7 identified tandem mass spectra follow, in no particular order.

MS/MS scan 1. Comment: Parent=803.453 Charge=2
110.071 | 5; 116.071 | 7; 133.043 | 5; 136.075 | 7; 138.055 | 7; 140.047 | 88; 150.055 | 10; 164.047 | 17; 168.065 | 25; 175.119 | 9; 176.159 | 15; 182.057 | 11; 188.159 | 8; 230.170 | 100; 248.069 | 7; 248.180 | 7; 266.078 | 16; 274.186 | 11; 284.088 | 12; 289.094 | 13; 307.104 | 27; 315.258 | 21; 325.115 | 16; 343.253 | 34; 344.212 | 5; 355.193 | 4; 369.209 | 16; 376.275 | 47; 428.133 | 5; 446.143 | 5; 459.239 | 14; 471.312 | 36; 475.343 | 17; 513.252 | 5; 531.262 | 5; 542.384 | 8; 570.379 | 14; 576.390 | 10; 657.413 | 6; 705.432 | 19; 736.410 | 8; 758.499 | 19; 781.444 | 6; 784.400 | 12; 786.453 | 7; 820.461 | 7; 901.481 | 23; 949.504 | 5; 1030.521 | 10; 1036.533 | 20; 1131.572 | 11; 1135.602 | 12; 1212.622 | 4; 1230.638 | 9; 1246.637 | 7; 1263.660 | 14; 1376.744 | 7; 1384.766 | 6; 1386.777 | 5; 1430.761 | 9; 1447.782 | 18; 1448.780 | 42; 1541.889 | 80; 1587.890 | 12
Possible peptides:
#1 [TMT6plex]-NDM[Oxidation]LEPSVVK[TMT6plex] (90%)
Bond coverage: 5 of 9; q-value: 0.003; Species: Nematostella vectensis; Residues whose order the peaks leave open: M3-E5, P6-V8
Explained peaks:
y1: 376.275
y2: 475.343
y5: 758.499
b1: 344.212
b2: 459.239
b5-CH4SO: 784.400
b9-H2O: 1212.622
cleaved tag: 230.170

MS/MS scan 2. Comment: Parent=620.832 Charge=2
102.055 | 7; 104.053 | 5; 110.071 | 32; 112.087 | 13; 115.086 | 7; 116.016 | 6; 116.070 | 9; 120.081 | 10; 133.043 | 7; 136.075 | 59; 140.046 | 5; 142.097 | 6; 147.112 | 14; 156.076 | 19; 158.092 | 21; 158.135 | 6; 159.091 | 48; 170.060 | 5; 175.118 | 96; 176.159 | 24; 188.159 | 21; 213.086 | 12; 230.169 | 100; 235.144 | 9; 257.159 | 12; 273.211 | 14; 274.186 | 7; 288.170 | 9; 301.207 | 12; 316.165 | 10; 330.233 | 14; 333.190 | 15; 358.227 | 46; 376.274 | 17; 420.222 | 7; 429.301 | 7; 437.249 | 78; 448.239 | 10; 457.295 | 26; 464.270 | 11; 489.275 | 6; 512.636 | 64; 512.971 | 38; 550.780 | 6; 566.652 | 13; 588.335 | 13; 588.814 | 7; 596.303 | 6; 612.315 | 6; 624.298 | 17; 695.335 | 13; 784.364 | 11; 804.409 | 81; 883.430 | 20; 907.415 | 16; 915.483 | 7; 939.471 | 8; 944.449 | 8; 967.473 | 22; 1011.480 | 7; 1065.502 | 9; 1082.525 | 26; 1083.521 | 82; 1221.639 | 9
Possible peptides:
#1 [TMT6plex]-QVMTDYVR (99%)
Bond coverage: 6 of 7; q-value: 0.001; Species: Nematostella vectensis; Residues whose order the peaks leave open: T4-D5
Explained peaks:
y1: 175.118
y2: 274.186
y3: 437.249
y6: 784.364
y7: 883.430
b1: 358.227
b2: 457.295
b3: 588.335
b5: 804.409
b6: 967.473
y1-NH3: 158.092
y2-NH3: 257.159
y3-NH3: 420.222
a1: 330.233
a2: 429.301
a6: 939.471
precursor-NH3 2+: 612.315
M immonium: 104.053
R-NH3 immonium: 112.087
Y immonium: 136.075
cleaved tag: 230.169

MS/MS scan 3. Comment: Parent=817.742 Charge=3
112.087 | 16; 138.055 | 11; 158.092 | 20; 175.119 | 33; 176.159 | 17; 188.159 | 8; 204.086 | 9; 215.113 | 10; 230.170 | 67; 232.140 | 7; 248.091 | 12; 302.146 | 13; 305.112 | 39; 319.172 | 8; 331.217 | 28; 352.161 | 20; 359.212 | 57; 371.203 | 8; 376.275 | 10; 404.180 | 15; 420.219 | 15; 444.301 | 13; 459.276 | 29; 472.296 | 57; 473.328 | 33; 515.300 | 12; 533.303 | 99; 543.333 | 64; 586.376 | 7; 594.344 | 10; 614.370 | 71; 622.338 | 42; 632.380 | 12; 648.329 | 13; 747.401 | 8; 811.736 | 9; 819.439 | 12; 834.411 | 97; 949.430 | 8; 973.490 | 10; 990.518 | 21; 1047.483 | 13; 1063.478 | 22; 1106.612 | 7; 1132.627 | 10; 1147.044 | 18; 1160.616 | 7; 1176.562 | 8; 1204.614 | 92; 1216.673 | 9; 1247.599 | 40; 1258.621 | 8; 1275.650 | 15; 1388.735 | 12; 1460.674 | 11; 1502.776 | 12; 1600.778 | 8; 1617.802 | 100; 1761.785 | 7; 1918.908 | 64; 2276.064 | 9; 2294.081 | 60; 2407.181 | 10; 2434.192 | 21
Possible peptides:
#1 [TMT6plex]-TQYPDRVDAINDWDITSGR (99%)
Bond coverage: 16 of 18; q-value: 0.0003; Residues whose order the peaks leave open: P4-D5, V7-D8
Explained peaks:
y1: 175.119
y2: 232.140
y3: 319.172
y4: 420.219
y5: 533.303
y6: 648.329
y8: 949.430
y9: 1063.478
y10: 1176.562
y11: 1247.599
b1: 331.217
b2: 459.276
b3: 622.338
b5: 834.411
b6: 990.518
b8: 1204.614
b9: 1275.650
b10: 1388.735
b11: 1502.776
b12: 1617.802
b14: 1918.908
y1-NH3: 158.092
y2-NH3: 215.113
y3-NH3: 302.146
b6-NH3: 973.490
b9-NH3: 1258.621
b12-NH3: 1600.778
a3: 594.344
precursor-H2O 3+: 811.736
int DRV: 371.203
R-NH3 immonium: 112.087
cleaved tag: 230.170

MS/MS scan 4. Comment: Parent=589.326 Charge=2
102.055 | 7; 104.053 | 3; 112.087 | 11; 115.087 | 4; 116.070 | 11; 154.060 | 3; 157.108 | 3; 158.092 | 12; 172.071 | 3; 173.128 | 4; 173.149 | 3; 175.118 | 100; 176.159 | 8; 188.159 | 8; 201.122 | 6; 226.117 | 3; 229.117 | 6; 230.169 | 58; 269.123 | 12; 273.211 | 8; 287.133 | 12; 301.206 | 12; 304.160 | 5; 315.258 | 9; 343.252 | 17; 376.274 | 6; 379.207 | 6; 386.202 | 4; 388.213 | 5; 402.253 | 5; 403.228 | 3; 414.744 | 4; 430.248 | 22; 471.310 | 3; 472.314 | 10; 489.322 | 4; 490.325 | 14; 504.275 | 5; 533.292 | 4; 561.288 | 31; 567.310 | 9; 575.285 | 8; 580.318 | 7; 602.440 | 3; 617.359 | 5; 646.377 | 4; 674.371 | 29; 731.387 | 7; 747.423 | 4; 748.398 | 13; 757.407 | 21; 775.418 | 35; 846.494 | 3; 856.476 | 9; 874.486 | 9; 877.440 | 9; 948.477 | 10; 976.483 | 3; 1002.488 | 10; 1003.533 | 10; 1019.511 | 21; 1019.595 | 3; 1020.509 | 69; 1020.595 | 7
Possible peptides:
#1 [TMT6plex]-AEMLTVER (99%)
Bond coverage: 7 of 7; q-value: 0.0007; Species: Nematostella vectensis; Residues whose order the peaks leave open: none
Explained peaks:
y1: 175.118
y2: 304.160
y3: 403.228
y4: 504.275
y5: 617.359
y6: 748.398
y7: 877.440
b1: 301.206
b2: 430.248
b3: 561.288
b4: 674.371
b5: 775.418
b6: 874.486
b7: 1003.533
y1-H2O: 157.108
y1-NH3: 158.092
y2-NH3: 287.133
y3-NH3: 386.202
b5-H2O: 757.407
b6-H2O: 856.476
a1: 273.211
a2: 402.253
a3: 533.292
a4: 646.377
a5: 747.423
a6: 846.494
precursor-H2O 2+: 580.318
int TV-CO: 173.128
int TV: 201.122
int VE: 229.117
E immonium: 102.055
M immonium: 104.053
R-NH3 immonium: 112.087
cleaved tag: 230.169

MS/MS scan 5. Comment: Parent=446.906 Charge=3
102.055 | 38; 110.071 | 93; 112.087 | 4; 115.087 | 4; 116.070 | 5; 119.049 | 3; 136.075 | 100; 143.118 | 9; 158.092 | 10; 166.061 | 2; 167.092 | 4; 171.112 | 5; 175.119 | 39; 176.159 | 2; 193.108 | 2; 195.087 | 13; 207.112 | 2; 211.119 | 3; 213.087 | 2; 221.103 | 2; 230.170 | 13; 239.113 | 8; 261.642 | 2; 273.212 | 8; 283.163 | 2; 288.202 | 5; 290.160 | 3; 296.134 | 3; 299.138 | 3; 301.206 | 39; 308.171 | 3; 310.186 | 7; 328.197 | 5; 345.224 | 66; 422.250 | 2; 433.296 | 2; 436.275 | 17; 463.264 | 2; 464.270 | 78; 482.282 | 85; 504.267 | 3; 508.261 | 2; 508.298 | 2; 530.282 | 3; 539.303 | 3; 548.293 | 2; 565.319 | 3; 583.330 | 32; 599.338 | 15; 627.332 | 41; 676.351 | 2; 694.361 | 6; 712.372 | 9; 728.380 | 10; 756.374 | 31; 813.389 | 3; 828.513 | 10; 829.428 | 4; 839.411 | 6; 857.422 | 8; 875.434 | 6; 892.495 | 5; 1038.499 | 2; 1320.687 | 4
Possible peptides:
#1 [TMT6plex]-AYYETHGIR (99%)
Bond coverage: 8 of 8; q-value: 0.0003; Species: Nematostella vectensis; Residues whose order the peaks leave open: none
Explained peaks:
y1: 175.119
y2: 288.202
y3: 345.224
y4: 482.282
y5: 583.330
y6: 712.372
y7: 875.434
y8: 1038.499
b1: 301.206
b2: 464.270
b3: 627.332
b4: 756.374
b5: 857.422
y1-NH3: 158.092
y3-NH3: 328.197
y5-H2O: 565.319
y5-H2O 2+: 283.163
y6-H2O: 694.361
b5-H2O: 839.411
a1: 273.212
a2: 436.275
a3: 599.338
a4: 728.380
a5: 829.428
int GI-CO: 143.118
int HG-CO: 167.092
int GI: 171.112
int HG: 195.087
int TH-CO: 211.119
int TH-H2O: 221.103
int TH: 239.113
int THG: 296.134
int HGI: 308.171
E immonium: 102.055
H immonium: 110.071
R-NH3 immonium: 112.087
Y immonium: 136.075
cleaved tag: 230.170

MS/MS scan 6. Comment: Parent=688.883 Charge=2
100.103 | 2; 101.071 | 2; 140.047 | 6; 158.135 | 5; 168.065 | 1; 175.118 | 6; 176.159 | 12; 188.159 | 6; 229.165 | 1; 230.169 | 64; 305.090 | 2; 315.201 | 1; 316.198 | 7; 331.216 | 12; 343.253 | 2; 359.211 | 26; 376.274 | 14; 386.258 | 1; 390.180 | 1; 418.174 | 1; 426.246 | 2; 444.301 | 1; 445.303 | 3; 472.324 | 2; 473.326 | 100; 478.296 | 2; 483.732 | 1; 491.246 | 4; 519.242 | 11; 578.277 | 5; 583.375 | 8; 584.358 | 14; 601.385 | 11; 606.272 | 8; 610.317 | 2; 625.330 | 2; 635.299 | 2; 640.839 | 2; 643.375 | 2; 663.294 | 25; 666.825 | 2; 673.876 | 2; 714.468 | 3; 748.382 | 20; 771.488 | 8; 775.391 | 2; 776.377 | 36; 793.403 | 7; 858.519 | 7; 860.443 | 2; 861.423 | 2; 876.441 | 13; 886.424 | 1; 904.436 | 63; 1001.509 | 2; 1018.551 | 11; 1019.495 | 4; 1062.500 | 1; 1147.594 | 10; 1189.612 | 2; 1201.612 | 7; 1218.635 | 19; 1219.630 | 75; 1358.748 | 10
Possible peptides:
#1 [TMT6plex]-EC[Carbamidomethyl]SGIQPK[TMT6plex] (99%)
Bond coverage: 7 of 7; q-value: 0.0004; Species: Nematostella vectensis; Residues whose order the peaks leave open: none
Explained peaks:
y1: 376.274
y2: 473.326
y3: 601.385
y4: 714.468
y5: 771.488
y6: 858.519
y7: 1018.551
b1: 359.211
b2: 519.242
b3: 606.272
b4: 663.294
b5: 776.377
b6: 904.436
y3-H2O: 583.375
y3-NH3: 584.358
b6-H2O: 886.424
a1: 331.216
a2: 491.246
a3: 578.277
a4: 635.299
a5: 748.382
a6: 876.441
int C[Carbamidomethyl]SG: 305.090
int C[Carbamidomethyl]SGI: 418.174
Q immonium: 101.071
cleaved tag: 230.169

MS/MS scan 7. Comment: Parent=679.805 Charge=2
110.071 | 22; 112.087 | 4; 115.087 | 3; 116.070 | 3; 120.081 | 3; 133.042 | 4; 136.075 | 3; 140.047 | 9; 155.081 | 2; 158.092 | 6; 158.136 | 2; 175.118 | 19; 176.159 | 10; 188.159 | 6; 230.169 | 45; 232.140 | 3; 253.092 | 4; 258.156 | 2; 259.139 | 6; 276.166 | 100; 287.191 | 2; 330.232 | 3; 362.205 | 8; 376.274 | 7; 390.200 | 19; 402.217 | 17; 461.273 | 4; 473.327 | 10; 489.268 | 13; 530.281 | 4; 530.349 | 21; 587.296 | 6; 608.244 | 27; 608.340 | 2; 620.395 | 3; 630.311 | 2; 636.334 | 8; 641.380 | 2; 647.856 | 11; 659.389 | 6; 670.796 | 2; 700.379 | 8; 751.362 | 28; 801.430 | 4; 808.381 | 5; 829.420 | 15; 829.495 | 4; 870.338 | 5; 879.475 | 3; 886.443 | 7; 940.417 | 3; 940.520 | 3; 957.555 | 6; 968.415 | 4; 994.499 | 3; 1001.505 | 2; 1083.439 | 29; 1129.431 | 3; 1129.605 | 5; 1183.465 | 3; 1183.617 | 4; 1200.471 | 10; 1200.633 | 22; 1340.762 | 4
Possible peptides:
#1 [TMT6plex]-C[Carbamidomethyl]VFDGC[Carbamidomethyl]DTR (99%)
Bond coverage: 8 of 8; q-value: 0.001; Residues whose order the peaks leave open: none
Explained peaks:
y1: 175.118
y2: 276.166
y5: 608.244
y7: 870.338
b1: 390.200
b2: 489.268
b3: 636.334
b4: 751.362
b5: 808.381
b6: 968.415
b7: 1083.439
y1-NH3: 158.092
y2-H2O: 258.156
y2-NH3: 259.139
a1: 362.205
a2: 461.273
a3: 608.340
a6: 940.417
precursor-H2O 2+: 670.796
R-NH3 immonium: 112.087
F immonium: 120.081
C(cam) immonium: 133.042
cleaved tag: 230.169

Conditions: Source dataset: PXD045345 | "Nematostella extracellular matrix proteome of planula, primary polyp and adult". Sample from Nematostella vectensis. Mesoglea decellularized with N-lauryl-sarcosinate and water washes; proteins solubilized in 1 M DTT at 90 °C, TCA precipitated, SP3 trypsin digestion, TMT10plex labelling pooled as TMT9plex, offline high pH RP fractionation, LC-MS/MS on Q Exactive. Proteolytic enzyme: trypsin. MS instrument: Q Exactive.